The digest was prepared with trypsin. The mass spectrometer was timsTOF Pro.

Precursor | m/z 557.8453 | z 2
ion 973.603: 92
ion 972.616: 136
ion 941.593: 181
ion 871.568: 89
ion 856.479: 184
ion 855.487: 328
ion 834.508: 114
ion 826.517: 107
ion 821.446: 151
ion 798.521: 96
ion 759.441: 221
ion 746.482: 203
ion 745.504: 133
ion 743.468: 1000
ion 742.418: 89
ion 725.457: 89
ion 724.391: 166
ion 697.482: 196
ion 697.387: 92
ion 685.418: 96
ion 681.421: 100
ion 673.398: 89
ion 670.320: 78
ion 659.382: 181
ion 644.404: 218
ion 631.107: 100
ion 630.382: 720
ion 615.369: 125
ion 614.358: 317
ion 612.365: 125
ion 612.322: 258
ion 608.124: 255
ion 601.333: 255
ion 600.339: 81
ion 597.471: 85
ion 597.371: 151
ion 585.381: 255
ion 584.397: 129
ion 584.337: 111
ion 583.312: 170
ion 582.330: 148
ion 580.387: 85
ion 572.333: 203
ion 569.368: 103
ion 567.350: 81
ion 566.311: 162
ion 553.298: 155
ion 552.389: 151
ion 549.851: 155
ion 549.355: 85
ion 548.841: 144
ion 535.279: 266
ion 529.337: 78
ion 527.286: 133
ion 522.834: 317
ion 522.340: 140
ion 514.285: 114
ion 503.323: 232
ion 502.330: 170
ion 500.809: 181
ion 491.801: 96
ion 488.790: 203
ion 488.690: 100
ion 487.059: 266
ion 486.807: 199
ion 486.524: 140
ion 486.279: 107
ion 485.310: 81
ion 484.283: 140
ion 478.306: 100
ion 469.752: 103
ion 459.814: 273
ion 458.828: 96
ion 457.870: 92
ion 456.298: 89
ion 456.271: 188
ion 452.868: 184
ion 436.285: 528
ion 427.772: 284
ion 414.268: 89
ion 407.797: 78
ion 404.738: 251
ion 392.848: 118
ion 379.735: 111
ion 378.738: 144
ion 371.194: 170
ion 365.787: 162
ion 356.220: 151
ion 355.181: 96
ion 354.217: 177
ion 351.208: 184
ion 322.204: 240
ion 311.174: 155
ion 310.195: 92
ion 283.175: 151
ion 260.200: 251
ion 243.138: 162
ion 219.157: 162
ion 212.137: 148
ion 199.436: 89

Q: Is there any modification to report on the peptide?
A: Nope.

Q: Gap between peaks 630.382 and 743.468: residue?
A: The peaks are 113.086 apart, matching leucine or isoleucine (L/I) with residue mass 113.084.

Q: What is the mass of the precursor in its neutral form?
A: 1113.676 Da, i.e. (m/z − 1.00728) × 2.

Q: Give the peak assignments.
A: y2 +LK 260.200, y4 +EL 502.330, y5 +Q 630.382, y6 +L 743.468, y7 +K 871.568, y7^2 436.285, y8 +T 972.616, y8^2 486.807, b5 485.310, b7 +QE 742.418, b8 +L 855.487, y5-H2O 612.365, y6-H2O 725.457, y7-NH3^2 427.772, b4-H2O 354.217, b7-H2O 724.391, parent-H2O^2 548.841, int ELL 356.220, int LQE 371.194

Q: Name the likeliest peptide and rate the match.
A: AATKLQELLK - confident

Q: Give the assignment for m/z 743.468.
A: m/z: 743.468 | Ion: y6 | Description: the last 6 residues (LQELLK), charge 1+

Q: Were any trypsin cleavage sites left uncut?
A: 1, located after K4.

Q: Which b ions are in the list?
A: b5, b7 and b8.

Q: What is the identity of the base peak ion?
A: m/z 743.468 represents y6, namely the last 6 residues (LQELLK), charge 1+.